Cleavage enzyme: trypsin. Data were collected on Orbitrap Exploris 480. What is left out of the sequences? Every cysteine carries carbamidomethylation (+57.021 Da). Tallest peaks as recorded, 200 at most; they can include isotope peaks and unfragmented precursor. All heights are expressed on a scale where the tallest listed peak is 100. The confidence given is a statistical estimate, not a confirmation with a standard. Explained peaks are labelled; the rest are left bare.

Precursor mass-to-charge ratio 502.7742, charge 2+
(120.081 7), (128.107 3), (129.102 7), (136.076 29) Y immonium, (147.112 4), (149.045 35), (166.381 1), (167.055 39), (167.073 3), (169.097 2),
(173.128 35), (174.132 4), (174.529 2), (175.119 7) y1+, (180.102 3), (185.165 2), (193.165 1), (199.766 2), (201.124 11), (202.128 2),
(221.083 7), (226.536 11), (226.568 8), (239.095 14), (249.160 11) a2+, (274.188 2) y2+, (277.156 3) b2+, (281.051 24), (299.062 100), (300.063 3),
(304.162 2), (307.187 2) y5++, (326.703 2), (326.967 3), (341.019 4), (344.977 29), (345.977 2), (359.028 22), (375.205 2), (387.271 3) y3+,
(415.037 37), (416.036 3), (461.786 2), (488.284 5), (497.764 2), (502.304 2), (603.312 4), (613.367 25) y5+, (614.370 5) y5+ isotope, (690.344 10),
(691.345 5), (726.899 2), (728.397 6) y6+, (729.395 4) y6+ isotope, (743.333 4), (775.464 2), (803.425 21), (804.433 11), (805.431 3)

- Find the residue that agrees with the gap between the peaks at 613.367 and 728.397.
  The match is aspartate (D): gap 115.030, residue mass 115.027.

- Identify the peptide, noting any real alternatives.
  YLDPELVR (prob. 98%)
Further peaks fit a co-eluting peptide: TVLSDLAER, 2+, precursor 502.27. Ions: b2+ 201.12, y2+ 304.16, y4+ 488.28, y5+ 603.31, y6+ 690.34, y7+ 803.43